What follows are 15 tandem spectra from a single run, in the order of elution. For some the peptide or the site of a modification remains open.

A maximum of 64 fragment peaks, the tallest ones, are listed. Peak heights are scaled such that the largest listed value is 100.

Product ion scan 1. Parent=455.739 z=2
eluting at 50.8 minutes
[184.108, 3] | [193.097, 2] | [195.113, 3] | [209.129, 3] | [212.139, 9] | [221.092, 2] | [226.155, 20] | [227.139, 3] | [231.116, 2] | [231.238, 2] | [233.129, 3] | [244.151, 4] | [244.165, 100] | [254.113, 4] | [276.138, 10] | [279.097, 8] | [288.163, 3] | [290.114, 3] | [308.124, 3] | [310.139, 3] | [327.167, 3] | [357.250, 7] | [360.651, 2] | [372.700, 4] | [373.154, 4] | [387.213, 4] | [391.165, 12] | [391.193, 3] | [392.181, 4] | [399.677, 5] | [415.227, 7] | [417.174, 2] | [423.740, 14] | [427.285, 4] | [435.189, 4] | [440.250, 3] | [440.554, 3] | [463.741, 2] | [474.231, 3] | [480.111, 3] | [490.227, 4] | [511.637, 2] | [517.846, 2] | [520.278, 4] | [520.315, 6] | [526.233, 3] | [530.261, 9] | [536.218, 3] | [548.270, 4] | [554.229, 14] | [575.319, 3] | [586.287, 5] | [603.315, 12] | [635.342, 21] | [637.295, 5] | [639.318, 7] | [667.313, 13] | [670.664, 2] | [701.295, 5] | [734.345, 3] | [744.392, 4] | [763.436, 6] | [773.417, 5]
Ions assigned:
244.165	y2
357.250	y3
520.315	y4
635.342	y5
763.436	y6
276.138	b2
391.165	b3
554.229	b4
667.313	b5
226.155	y2-H2O
227.139	y2-NH3
212.139	b2-CH4SO
327.167	b3-CH4SO
373.154	b3-H2O
490.227	b4-CH4SO
536.218	b4-H2O
603.315	b5-CH4SO
526.233	a4
639.318	a5
423.740	prec-CH4SO^2
279.097	int(DY)
392.181	int(DYL)
520.278	int(KDYL)
Best hit: M[+15.9949]KDYLPK (99%)
Modifications: oxidation on M1 | Theoretical neutral mass: 909.4630 Da | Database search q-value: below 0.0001 | Protein: NifU protein, putative (CT1786, Q8KBK1) | Stretches of unproven order: P6-K7

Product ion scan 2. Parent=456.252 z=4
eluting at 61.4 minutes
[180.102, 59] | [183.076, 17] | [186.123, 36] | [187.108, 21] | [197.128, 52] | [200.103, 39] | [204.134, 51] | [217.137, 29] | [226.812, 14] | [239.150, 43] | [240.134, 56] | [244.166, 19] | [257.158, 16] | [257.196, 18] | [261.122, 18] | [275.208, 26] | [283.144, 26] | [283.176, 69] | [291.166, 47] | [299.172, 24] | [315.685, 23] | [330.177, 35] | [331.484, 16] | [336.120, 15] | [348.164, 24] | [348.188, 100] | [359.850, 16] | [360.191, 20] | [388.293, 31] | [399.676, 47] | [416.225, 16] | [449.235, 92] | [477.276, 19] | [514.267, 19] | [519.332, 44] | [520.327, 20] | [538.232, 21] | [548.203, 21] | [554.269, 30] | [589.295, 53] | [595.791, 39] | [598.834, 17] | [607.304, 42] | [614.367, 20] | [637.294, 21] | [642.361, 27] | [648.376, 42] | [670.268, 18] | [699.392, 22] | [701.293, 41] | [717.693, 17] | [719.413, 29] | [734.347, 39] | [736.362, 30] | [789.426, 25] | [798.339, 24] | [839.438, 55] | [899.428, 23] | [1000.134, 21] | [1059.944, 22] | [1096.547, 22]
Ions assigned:
204.134	y2
291.166	y3
348.188	y4
449.235	y5
607.304	y7
299.172	b3
186.123	y2-H2O
187.108	y2-NH3
330.177	y4-H2O
589.295	y7-H2O
736.362	y8-H2O
899.428	y9-H2O
283.176	int(KPG)
360.191	int(PVY)
642.361	int(PGKPVY)
Best hit: VAQKPGKPVYFGTTGSGK (90%)
Modifications: none | Theoretical neutral mass: 1820.9785 Da | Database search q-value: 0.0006 | Protein: Molybdopterin molybdenumtransferase (moeA, Q8KCT1) | Stretches of unproven order: V1-Q3, K4-F11, G12-T13, G17-K18

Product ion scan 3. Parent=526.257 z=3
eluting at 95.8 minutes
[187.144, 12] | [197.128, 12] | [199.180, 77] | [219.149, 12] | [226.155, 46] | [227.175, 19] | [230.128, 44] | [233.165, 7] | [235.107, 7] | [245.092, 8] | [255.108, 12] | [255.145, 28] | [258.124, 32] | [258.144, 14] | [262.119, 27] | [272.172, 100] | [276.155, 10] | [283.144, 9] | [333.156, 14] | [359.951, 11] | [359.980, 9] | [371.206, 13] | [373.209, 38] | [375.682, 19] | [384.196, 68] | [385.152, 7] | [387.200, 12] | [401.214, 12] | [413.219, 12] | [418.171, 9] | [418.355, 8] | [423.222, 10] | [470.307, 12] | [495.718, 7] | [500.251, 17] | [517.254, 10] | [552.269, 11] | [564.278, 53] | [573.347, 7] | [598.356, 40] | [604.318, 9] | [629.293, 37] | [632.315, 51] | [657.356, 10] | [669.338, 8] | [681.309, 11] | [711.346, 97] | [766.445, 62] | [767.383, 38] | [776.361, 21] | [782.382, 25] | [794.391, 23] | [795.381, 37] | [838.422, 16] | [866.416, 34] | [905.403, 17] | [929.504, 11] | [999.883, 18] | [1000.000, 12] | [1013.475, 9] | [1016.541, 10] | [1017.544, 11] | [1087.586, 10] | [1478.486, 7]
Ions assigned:
272.172	y2
401.214	y3
564.278	y4
711.346	y5
782.382	y6
632.315	b5
795.381	b6
866.416	b7
1013.475	b8
255.145	y2-NH3
219.149	a2
604.318	a5
767.383	a6
838.422	a7
371.206	int(VRD)
Best hit: FVRDNYAFYEPR (99%)
Modifications: none | Theoretical neutral mass: 1575.7470 Da | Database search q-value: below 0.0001 | Protein: Hydrolase, haloacid dehalogenase-like family (CT1315, Q8KCU5) | Stretches of unproven order: F1-N5, P11-R12
Likely interfering peptide: IIFNASYPAPKPEK, charge 3, m/z 525.62; its peaks: b2 227.175, y2 276.155, y3 373.209, y5 598.356, y7 766.445, y8 929.504, y9 1016.541

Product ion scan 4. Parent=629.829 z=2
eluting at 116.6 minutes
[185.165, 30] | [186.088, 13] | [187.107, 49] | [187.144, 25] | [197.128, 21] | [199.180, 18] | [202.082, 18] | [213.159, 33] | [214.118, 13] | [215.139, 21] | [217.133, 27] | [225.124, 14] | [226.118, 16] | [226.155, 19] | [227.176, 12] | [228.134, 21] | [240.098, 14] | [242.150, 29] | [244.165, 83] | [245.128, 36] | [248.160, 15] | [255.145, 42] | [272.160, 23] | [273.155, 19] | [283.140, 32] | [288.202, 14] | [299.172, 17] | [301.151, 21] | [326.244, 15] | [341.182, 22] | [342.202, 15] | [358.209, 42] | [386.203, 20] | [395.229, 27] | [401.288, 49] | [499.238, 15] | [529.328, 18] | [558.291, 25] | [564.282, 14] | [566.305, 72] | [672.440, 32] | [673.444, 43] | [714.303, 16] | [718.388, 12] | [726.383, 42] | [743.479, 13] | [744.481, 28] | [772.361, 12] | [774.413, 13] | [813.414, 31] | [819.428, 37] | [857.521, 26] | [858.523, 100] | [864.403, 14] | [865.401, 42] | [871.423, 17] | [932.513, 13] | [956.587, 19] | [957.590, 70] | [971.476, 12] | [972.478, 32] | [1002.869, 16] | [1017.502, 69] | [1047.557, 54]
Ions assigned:
248.160	y2
395.229	y3
558.291	y4
726.383	y6
813.414	y7
1017.502	y9
242.150	b2
299.172	b3
564.282	y10-H2O^2
225.124	b2-NH3
Best hit: LQGFSPAYFTK (99%)
Modifications: none | Theoretical neutral mass: 1257.6394 Da | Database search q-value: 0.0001 | Protein: RecBCD enzyme subunit RecC (recC, Q8KDI2) | Stretches of unproven order: L1-Q2, P6-A7, T10-K11

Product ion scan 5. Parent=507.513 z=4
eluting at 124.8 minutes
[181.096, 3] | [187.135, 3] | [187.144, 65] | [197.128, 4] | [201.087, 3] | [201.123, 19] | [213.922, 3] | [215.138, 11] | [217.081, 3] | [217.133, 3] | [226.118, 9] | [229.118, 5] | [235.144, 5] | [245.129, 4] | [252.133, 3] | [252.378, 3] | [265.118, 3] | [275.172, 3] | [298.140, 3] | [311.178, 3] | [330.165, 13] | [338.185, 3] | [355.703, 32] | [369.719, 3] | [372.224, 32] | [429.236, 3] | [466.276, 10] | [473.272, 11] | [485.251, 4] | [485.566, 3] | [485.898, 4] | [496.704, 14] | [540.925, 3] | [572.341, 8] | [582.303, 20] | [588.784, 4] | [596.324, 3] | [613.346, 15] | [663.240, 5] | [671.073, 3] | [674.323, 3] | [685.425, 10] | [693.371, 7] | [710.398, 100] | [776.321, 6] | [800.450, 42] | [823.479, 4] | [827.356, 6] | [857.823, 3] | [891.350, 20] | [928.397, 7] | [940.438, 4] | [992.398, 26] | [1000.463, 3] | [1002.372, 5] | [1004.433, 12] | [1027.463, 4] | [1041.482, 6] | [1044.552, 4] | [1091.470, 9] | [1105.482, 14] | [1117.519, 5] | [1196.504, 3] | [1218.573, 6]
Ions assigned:
466.276	y3
613.346	y4
710.398	y5
355.703	y5^2
823.479	y6
201.123	b2
429.236	b4
1091.470	b9
596.324	y4-NH3
693.371	y5-NH3
582.303	y9-NH3^2
298.140	b3-H2O
1027.463	b9-CH4SO
330.165	int(TDI)
Best hit: VTDIM[+15.9949]RDEDLLPFYRK (90%)
Modifications: oxidation on M5 | Theoretical neutral mass: 2026.0194 Da | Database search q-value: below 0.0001 | Protein: Magnesium-protoporphyrin IX monomethyl ester oxidative cyclase, 66 kDa subunit (bchE, H2VFK1) | Stretches of unproven order: V1-T2, D3-I4, M5-D9, Y14-K16

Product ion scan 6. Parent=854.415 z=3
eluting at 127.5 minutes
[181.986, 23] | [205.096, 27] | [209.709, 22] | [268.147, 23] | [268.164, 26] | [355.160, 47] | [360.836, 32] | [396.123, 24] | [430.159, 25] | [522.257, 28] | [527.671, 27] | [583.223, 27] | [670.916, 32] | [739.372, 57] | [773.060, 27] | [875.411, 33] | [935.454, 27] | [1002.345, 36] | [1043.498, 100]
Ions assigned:
875.411	y9
1043.498	y11
522.257	y11^2
205.096	b2
268.164	int(PAV)
355.160	int(PAGE)
Best hit: FGVSAAPAVMAGAVM[+15.9949]AAPAGEAAAAEEK (35%) / FGVSAAPAVM[+15.9949]AGAVMAAPAGEAAAAEEK (25%)
Positional isomers that this scan does not fully resolve.

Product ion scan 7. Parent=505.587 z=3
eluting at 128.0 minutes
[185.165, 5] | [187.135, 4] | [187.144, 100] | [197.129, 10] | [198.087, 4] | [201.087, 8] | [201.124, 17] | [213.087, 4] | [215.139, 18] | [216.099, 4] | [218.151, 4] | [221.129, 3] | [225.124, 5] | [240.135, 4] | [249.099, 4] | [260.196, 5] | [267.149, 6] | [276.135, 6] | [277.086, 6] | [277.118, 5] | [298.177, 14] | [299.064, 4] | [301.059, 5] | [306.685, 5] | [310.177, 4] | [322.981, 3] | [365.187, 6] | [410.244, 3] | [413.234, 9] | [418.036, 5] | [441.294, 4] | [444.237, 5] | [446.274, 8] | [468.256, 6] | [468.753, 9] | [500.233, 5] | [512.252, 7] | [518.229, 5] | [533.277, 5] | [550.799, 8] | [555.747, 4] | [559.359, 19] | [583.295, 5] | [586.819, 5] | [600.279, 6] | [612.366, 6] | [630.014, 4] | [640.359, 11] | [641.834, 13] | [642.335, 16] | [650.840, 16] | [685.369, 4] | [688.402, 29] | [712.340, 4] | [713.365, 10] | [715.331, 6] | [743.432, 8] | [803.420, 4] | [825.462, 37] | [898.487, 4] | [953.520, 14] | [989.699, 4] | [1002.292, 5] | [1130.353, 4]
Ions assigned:
218.151	y2
365.187	y3
512.252	y4
583.295	y5
712.340	y6
444.237	b3
640.359	b5
803.420	b6
201.124	y2-NH3
612.366	a5
Best hit: TWRPVYEAFM[+15.9949]AK (90%)
Modifications: oxidation on M10 | Theoretical neutral mass: 1513.7388 Da | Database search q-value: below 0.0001 | Protein: Uncharacterized protein (CT2246, Q8KAB7) | Stretches of unproven order: T1-R3, P4-V5, A11-K12
Likely interfering peptide: TIEAFQHELASIR, charge 3, m/z 505.60; its peaks: b2 215.139, y4 446.274, y5 559.359, y6 688.402, y7 825.462, y8 953.520

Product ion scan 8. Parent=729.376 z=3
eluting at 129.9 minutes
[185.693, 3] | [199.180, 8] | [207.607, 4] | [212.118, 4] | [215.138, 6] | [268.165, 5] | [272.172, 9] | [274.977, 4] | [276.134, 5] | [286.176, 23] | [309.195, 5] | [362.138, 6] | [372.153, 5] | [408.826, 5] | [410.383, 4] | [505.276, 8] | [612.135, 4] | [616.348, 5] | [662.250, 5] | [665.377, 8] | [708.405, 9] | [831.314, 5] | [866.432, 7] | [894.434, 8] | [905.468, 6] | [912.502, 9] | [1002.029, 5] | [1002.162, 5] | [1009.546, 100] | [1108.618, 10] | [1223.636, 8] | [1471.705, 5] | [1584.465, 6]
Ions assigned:
708.405	y5
912.502	y7
1009.546	y8
505.276	y8^2
1108.618	y9
1223.636	y10
1471.705	y12
894.434	y15^2
286.176	b3
268.165	b3-H2O
362.138	int(M[+15.9949]DV)
Best hit: TALISQTTM[+15.9949]DVPGFYELKR (90%)
Modifications: oxidation on M9 | Theoretical neutral mass: 2185.1089 Da | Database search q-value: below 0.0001 | Protein: 4-hydroxy-3-methylbut-2-enyl diphosphate reductase (ispH, Q8KFN9) | Stretches of unproven order: T1-L3, S5-T7, T8-M9, G13-F14, Y15-R19

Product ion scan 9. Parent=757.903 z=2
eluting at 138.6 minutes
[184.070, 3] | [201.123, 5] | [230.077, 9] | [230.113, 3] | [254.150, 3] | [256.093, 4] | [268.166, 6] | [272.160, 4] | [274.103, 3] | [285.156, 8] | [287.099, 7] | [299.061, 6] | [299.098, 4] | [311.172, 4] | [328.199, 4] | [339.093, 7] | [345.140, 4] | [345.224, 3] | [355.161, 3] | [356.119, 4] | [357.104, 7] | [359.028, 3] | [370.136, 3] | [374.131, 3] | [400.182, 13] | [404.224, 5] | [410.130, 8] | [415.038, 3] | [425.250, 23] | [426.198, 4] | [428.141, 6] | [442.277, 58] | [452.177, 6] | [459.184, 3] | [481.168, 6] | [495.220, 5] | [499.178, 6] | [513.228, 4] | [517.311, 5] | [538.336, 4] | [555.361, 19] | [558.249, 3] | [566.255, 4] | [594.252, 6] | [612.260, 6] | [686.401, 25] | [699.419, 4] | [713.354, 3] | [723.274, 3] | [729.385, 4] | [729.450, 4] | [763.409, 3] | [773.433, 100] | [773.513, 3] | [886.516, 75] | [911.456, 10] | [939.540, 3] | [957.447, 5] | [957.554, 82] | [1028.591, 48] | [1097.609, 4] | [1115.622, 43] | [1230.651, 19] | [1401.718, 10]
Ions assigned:
345.224	y3
442.277	y4
555.361	y5
686.401	y6
773.433	y7
886.516	y8
957.554	y9
1028.591	y10
1115.622	y11
1230.651	y12
1401.718	y14
285.156	b3
400.182	b4
558.249	b6
328.199	y3-NH3
425.250	y4-NH3
538.336	y5-NH3
939.540	y9-H2O
1097.609	y11-H2O
612.260	b7-NH3
201.123	int(LS)
230.077	int(ND)
230.113	int(SAA)
254.150	int(ALS-H2O)
256.093	int(DSA-H2O)
268.166	int(LPG)
272.160	int(ALS)
274.103	int(DSA)
287.099	int(GND)
345.140	int(DSAA)
374.131	int(GNDS)
Best hit: LGNDSAALSMLPGIR (99%)
Modifications: none | Theoretical neutral mass: 1513.7923 Da | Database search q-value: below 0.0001 | Protein: Uncharacterized protein (CT1035, Q8KDL2) | Stretches of unproven order: G2-N3, G13-R15
Likely interfering peptide: RPDLNSIDLEGATQM[+15.9949]VIGTAR, charge 3, m/z 758.39; its peaks: y4 404.224, y5 517.311, y7 763.409, b8 911.456

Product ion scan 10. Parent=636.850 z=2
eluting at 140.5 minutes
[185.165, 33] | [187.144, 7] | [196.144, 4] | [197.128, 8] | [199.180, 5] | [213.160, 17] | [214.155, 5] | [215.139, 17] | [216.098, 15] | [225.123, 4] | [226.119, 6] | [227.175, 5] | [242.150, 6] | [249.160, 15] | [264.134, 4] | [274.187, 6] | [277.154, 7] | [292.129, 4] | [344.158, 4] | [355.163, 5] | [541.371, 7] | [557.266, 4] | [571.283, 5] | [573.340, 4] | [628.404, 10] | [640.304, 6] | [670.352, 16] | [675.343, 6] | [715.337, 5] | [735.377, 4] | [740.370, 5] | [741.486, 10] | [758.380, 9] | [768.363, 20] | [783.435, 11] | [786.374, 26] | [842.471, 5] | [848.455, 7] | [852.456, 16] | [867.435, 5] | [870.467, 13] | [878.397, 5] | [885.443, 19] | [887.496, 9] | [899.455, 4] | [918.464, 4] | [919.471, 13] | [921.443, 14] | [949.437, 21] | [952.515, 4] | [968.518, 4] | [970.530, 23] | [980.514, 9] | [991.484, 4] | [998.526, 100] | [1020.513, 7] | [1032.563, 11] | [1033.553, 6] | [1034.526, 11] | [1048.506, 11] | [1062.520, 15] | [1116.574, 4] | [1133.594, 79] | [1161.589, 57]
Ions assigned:
274.187	y2
918.464	y7
242.150	b2
870.467	b7
225.123	b2-NH3
740.370	b6-NH3
852.456	b7-H2O
214.155	a2
842.471	a7
Best hit: QLLSWELEVR (90%)
Modifications: none | Theoretical neutral mass: 1271.6874 Da | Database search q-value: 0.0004 | Protein: YicC family protein (CT0246, Q8KFS6) | Stretches of unproven order: Q1-L2, S4-L7, V9-R10

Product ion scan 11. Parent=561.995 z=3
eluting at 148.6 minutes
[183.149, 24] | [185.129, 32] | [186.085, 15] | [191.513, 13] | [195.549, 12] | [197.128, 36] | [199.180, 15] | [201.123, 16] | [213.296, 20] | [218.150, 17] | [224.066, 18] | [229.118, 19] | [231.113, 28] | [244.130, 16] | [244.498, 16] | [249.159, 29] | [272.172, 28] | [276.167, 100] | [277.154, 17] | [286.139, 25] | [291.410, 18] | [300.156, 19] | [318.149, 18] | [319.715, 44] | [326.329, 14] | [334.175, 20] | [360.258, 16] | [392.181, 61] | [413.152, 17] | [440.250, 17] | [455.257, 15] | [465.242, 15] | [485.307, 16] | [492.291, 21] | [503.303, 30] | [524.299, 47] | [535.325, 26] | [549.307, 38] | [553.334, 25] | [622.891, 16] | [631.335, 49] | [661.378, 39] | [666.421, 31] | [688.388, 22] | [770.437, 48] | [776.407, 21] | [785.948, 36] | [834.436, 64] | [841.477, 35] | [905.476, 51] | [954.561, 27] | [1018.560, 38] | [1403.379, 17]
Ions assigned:
549.307	y5
834.436	y8
905.476	y9
1018.560	y10
785.948	y15^2
524.299	y15^3
553.334	b5
666.421	b6
485.307	y5-CH4SO
770.437	y8-CH4SO
841.477	y9-CH4SO
954.561	y10-CH4SO
535.325	b5-H2O
183.149	a2
286.139	int(GDI)
318.149	int(IGM[+15.9949])
440.250	int(PVDK)
Best hit: IPVDKLLAGDIGM[+15.9949]VVK (90%)
Modifications: oxidation on M13 | Theoretical neutral mass: 1682.9641 Da | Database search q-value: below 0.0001 | Protein: Elongation factor G (fusA-2, Q8KG26) | Stretches of unproven order: P2-K5, G9-I11, G12-K16

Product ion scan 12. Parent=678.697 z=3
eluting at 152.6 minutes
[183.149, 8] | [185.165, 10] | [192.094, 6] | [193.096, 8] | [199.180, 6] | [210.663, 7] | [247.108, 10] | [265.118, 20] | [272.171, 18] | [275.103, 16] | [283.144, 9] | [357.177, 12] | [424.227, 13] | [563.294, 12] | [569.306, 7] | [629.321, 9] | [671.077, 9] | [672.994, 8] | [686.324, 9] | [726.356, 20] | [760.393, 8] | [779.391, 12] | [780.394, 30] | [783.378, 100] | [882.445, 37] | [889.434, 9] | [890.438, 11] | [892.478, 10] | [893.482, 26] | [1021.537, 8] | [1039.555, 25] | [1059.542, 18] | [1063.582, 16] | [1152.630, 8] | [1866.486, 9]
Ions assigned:
272.171	y2
563.294	y4
726.356	y5
783.378	y6
882.445	y7
1039.555	b14
1152.630	b15
760.393	y15-NH3^2
893.482	b12-H2O
1021.537	b14-H2O
Best hit: AGIGAGALGAATAGLVGYYQPR (90%)
Modifications: none | Theoretical neutral mass: 2033.0694 Da | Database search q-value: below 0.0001 | Protein: Carotenoid phi-ring synthase (crtU, Q8KFK3) | Stretches of unproven order: A1-G14, Y19-Q20, P21-R22

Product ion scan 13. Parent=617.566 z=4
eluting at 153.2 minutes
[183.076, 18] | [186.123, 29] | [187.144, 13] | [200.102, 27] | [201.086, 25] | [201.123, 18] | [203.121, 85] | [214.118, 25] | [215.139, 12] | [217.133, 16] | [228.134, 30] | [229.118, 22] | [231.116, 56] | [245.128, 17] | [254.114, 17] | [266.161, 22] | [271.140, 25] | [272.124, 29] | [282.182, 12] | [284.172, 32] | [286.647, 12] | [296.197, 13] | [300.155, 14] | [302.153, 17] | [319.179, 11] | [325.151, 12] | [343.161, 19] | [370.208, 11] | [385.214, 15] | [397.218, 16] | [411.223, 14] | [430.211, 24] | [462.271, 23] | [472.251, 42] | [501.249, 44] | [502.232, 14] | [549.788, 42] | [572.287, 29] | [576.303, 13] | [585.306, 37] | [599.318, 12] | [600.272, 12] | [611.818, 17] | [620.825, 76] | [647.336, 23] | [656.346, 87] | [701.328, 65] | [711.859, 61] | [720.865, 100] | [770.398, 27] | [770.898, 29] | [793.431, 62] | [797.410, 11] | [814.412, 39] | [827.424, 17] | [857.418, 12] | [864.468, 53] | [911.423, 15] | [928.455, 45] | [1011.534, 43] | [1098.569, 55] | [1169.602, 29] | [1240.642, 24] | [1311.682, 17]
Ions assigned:
284.172	y2
472.251	y4
793.431	y7
397.218	y7^2
864.468	y8
1011.534	y9
1098.569	y10
549.788	y10^2
1169.602	y11
585.306	y11^2
1240.642	y12
620.825	y12^2
1311.682	y13
656.346	y13^2
720.865	y14^2
770.398	y15^2
827.424	y16^2
231.116	b2
302.153	b3
430.211	b4
501.249	b5
572.287	b6
701.328	b7
814.412	b8
928.455	b9
266.161	y2-H2O
576.303	y11-H2O^2
611.818	y12-H2O^2
647.336	y13-H2O^2
711.859	y14-H2O^2
911.423	b9-NH3
203.121	a2
183.076	int(AE-H2O)
186.123	int(NV-CO)
200.102	int(AQ)
201.086	int(AE)
201.123	int(IS)
214.118	int(NV)
228.134	int(LN)
229.118	int(VE)
254.114	int(AAE-H2O)
271.140	int(AQA)
272.124	int(AAE)
300.155	int(VEA)
325.151	int(NVE-H2O)
343.161	int(NVE)
370.208	int(VAQA)
770.898	y15^2 M+1
Best hit: MVAQAAELNVEAAASFAHAISTHK (99%)
Modifications: none | Theoretical neutral mass: 2466.2325 Da | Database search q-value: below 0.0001 | Protein: CRISPR-associated protein, CT1975 family (CT1975, Q8KB23) | Stretches of unproven order: M1-V2, H18-I20, S21-T22, H23-K24

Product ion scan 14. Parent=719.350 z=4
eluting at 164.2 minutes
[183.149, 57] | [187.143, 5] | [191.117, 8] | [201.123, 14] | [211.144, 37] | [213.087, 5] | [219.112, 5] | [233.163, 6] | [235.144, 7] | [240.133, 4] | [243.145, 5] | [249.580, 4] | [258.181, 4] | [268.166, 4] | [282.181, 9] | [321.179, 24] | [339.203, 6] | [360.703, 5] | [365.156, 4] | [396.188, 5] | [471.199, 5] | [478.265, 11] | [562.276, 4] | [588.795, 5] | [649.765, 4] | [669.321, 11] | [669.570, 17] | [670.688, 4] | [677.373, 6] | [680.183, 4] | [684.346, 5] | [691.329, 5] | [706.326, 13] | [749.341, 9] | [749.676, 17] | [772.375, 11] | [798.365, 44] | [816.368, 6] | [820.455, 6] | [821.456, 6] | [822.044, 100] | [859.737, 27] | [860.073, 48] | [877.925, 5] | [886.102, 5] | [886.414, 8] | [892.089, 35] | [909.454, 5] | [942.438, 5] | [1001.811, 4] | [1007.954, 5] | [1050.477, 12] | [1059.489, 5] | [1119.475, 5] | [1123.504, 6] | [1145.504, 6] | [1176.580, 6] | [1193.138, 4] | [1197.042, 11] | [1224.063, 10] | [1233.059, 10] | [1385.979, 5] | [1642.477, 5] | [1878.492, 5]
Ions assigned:
321.179	y4^2
772.375	y12^2
706.326	y17^3
1123.504	y18^2
749.341	y18^3
1197.042	y19^2
798.365	y19^3
822.044	y20^3
859.737	y21^3
892.089	y22^3
669.321	y22^4
201.123	b2
909.454	y7-NH3
942.438	y15-NH3^2
1050.477	y17-NH3^2
183.149	int(LP-CO)
191.117	int(AF-CO)
211.144	int(LP)
219.112	int(AF)
282.181	int(PLA)
669.570	y22^4 M+1
749.676	y18^3 M+1
860.073	y21^3 M+1
Best hit: SLPLAFESEELDRMENSGLDFYRR (90%)
Modifications: none | Theoretical neutral mass: 2873.3654 Da | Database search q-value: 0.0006 | Protein: Thymidylate kinase (tmk, Q8KCU7) | Stretches of unproven order: S1-L2, S8-D12, R13-D20, F21-R24

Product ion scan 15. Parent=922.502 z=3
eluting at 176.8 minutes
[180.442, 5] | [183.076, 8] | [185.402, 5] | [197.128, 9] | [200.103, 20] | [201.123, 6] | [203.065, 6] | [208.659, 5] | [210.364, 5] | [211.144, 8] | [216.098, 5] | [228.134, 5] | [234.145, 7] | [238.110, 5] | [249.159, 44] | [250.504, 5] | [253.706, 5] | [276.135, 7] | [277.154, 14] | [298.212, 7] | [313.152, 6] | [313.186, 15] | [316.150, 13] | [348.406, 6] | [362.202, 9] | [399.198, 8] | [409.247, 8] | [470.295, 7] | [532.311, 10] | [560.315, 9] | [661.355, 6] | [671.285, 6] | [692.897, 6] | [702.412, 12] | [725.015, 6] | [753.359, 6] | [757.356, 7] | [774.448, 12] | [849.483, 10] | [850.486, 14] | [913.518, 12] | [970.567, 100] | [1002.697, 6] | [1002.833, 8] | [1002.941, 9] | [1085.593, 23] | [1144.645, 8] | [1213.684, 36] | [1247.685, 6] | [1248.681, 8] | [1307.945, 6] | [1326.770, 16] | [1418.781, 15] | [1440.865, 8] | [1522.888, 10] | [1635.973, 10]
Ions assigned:
560.315	y5
661.355	y6
774.448	y7
970.567	y9
1085.593	y10
1213.684	y11
1326.770	y12
850.486	y15^2
277.154	b2
1522.888	y14-CH4SO
1635.973	y15-CH4SO
249.159	a2
197.128	int(PV)
203.065	int(SD)
228.134	int(NI)
276.135	int(FQ)
316.150	int(SDL)
470.295	int(LLKD)
Best hit: LYSDLFQAQIM[+15.9949]LLKDPVLTGNITR (90%)
Modifications: oxidation on M11 | Theoretical neutral mass: 2764.4833 Da | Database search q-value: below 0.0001 | Protein: Phosphoenolpyruvate-protein phosphotransferase (ptsI, Q8KFW6) | Stretches of unproven order: L1-Y2, S3-Q9, I10-L12, P16-V17, G20-R24
Likely interfering peptide: QALLGLGNGGLFGLGLGASK, charge 2, m/z 922.02; its peaks: b2 200.103, y2 234.145, b3 313.186, y4 362.202, y6 532.311, y8 702.412, y9 849.483

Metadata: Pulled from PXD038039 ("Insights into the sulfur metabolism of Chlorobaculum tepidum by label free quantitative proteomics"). Sample organism: Chlorobaculum tepidum TLS. The proteins had been digested by trypsin. Fragmentation method: HCD.